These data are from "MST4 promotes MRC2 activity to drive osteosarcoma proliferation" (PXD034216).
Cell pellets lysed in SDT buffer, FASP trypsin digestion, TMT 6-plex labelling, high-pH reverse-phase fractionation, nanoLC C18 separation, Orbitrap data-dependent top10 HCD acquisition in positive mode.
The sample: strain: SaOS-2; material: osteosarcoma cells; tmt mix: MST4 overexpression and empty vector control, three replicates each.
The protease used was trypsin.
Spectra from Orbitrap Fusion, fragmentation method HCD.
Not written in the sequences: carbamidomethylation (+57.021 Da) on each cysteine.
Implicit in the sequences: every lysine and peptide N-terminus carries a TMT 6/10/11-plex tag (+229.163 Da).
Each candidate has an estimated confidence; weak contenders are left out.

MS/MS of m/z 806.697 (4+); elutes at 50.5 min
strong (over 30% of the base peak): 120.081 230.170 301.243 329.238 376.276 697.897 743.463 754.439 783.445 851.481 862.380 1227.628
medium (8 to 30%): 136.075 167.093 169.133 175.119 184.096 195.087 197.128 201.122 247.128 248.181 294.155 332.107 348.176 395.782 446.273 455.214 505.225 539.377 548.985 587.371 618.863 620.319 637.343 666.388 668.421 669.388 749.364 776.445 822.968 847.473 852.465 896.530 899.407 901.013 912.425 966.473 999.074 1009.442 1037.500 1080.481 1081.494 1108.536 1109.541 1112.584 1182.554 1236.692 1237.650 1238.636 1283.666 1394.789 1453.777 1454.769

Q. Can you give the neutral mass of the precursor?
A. Mass (neutral) 3222.759 Da, computed as (m/z − 1.00728) × 4.

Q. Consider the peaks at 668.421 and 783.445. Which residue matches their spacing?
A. The interval measures 115.024 and matches aspartate (D), residue mass 115.027.

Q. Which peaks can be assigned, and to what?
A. 376.276 is y1 +K, 395.782 is y3++ +GK, 618.863 is y7++, 669.388 is y8++ +T, 1394.789 is y9 +G, 697.897 is y9++, 754.439 is y10++ +L, 822.968 is y11++ +H, 548.985 is y11+++, 851.481 is y12++ +G, 901.013 is y13++ +V, 999.074 is y15++ +PV, 666.388 is y15+++, 329.238 is b1 +V, 539.377 is b3 +PL, 668.421 is b4 +E, 783.445 is b5 +D, 896.530 is b6 +L, 1227.628 is b9 +SED, 301.243 is a1, 167.093 is GH-CO internal, 169.133 is PV-CO internal, 195.087 is GH internal, 197.128 is PV internal, 201.122 is LS internal, 294.155 is VGH internal, 332.107 is SED internal, 455.214 is PLED internal, 230.170 is cleaved tag

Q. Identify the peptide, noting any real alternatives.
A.
* VPLEDLSEDPVVGHLGTSTEEGKK [firm]

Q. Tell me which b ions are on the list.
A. b1, b3, b4, b5, b6 and b9.

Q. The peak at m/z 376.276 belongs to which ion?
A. Peak at m/z 376.276, assigned y1: the last residue (K), charge 1+.

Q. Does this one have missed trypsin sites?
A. Yes, 1: after K23.

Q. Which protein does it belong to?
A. tRNA (guanine-N(7)-)-methyltransferase (METTL1, Q9UBP6), residues 220 to 243.